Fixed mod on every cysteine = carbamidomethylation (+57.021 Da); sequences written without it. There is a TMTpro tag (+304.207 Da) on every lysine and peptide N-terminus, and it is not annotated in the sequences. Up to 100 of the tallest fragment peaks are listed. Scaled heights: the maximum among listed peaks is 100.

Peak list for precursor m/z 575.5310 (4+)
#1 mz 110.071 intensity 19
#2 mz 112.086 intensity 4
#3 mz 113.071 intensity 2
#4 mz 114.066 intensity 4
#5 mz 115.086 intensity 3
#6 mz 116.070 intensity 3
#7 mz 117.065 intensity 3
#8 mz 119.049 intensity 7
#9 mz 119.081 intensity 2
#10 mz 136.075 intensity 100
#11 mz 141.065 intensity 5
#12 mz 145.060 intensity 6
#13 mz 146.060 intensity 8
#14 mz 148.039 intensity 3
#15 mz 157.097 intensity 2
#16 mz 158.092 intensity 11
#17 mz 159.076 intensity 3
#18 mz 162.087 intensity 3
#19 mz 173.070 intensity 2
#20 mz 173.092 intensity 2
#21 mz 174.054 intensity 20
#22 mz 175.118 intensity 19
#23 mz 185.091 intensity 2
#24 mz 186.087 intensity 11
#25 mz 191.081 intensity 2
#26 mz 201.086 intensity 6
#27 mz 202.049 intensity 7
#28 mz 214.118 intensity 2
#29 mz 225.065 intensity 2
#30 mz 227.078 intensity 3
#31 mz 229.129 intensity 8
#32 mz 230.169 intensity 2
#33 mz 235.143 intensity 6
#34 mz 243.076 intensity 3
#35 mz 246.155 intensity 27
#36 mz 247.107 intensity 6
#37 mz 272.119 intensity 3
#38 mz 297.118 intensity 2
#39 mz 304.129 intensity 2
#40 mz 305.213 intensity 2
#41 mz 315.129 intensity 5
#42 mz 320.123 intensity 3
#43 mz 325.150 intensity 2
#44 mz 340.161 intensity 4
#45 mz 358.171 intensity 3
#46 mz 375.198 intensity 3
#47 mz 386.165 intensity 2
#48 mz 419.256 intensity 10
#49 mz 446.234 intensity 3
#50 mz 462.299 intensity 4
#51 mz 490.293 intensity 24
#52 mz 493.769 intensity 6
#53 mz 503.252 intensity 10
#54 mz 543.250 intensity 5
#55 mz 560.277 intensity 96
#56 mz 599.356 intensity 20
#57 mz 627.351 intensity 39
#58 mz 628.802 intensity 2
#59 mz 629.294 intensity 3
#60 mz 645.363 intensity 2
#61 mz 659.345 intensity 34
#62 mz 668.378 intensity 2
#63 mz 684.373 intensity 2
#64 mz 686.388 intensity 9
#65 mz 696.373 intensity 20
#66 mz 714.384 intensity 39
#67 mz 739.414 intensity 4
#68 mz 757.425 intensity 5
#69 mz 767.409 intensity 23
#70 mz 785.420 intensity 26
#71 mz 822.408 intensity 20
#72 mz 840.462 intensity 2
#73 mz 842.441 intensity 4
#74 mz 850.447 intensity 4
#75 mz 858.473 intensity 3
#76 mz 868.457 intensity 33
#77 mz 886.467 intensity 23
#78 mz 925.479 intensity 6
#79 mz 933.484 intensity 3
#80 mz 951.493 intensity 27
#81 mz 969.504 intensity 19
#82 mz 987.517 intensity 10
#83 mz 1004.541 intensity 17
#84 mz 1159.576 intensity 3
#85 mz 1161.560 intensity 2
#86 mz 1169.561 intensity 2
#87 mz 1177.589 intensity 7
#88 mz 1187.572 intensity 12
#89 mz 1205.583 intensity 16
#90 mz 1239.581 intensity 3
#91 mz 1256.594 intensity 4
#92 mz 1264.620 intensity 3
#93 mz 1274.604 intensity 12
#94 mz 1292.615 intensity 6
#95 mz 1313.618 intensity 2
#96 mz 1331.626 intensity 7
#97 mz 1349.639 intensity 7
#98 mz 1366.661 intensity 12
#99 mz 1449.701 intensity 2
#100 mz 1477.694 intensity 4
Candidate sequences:
  NAHSATTW(diox)SGQYVGGAEAR | fairly high, 90%
Modified residues: dioxidation on W8 | Elemental formula: C91[13C]7H148N28[15N]2O34 | Mass error: -0.0 ppm | Share of listed intensity explained: 79% | Backbone bonds with an ion: 18 of 18 | Taxon: Streptomyces avidinii | Measured neutral mass: 2298.095 Da
Identified fragments: Imm-H 110.071, Imm-R-17 112.086, int. SG-28 117.065, Imm-Y 136.075, int. SA-18 141.065, int. SG 145.060, int. VG 157.097, y1-17 158.092, int. SA 159.076, int. AT 173.092, y1 175.118, int. GQ 186.087, int. AE 201.086, int. VGG 214.118, y2-17 229.129, y2 246.155, intact tag 305.213, int. GGAE 315.129, int. TW(diox) 320.123, y3-17 358.171, y3 375.198, b1 419.256, y4 446.234, a2 462.299, b2 490.293, y5 503.252, y6-17 543.250, y6 560.277, a3 599.356, b3 627.351, y7 659.345, a4 686.388, b4-18 696.373, b4 714.384, a5 757.425, b5-18 767.409, b5 785.420, y8 822.408, a6 858.473, b6-18 868.457, b6 886.467, b7-18 969.504, b7 987.517, a8 1177.589, b8-18 1187.572, b8 1205.583, a9 1264.620, b9-18 1274.604, b9 1292.615, b10-18 1331.626, b10 1349.639, a11 1449.701, b11 1477.694

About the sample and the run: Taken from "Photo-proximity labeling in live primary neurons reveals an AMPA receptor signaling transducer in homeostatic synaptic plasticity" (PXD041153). Sample origin: Rattus norvegicus. Sample details: material: primary neurons. Protease used: trypsin. Measured on Orbitrap Exploris 480. Fragment m/z values are singly charged equivalents where a charge could be assigned, and as recorded otherwise.